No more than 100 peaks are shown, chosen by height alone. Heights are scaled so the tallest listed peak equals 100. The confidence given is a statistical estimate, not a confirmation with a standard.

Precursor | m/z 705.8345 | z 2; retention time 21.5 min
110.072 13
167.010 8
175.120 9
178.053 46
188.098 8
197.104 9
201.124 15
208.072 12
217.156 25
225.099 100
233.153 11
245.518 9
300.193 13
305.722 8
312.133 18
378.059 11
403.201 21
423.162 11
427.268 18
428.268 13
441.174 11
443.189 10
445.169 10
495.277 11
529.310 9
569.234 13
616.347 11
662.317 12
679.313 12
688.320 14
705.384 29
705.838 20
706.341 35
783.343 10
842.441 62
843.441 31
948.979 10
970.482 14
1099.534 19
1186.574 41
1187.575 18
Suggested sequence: SHSEQPESPGLSR [high, 99%]
Mods: none
Theoretical neutral mass: 1409.6535 Da
Error: +0.7 ppm
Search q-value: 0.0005
Specificity: one end was not made by the enzyme
Stretches of unproven order: P6-E7, P9-S12
Matched peaks: 225.10 (b2), 842.44 (y8), 1186.57 (y11), 843.44 (y8+i), 705.84 (precursor(2+)), 1099.53 (y10), 1187.58 (y11+i), 312.13 (b3), 201.12 (internal LS), 569.23 (b5), 110.07 (immonium H), 662.32 (y12(2+)), 441.17 (b4), 616.35 (y6), 423.16 (b4-H2O), 175.12 (y1), 529.31 (y5), 197.10 (a2)

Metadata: Sample species: Marchantia polymorpha. The study sets up miniTurbo-based proximity biotin labelling in the liverwort Marchantia polymorpha, using the plasma membrane SNARE proteins MpSYP12A and MpSYP13B as baits. Streptavidin pulldowns are compared with a Myc co-immunoprecipitation approach to identify candidate interactors of each SNARE. Digestion of the proteins employed trypsin. Acquisition: HCD on Q Exactive.